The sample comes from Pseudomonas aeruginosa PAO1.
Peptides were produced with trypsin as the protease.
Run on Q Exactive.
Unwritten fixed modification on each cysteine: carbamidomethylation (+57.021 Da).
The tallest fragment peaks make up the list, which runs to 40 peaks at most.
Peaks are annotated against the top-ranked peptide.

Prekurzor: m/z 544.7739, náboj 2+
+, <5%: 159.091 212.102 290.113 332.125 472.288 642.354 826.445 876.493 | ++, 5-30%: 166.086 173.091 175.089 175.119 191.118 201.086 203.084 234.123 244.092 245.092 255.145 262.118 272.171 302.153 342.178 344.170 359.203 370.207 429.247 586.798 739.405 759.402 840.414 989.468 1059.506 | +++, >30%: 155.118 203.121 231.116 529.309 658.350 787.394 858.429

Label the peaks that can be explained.
175.119 [y1 +R] | 272.171 [y2 +P] | 359.203 [y3 +S] | 472.288 [y4 +L] | 529.309 [y5 +G] | 658.350 [y6 +E] | 787.394 [y7 +E] | 858.429 [y8 +A] | 989.468 [y9 +M] | 231.116 [b2 +VM] | 302.153 [b3 +A] | 255.145 [y2-NH3] | 342.178 [y3-NH3] | 840.414 [y8-H2O] | 203.121 [a2] | 173.091 [int. AE-CO] | 175.089 [int. MA-CO] | 201.086 [int. AE] | 203.084 [int. MA] | 332.125 [int. MAE]

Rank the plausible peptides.
VMAEEGLSPR [0.99]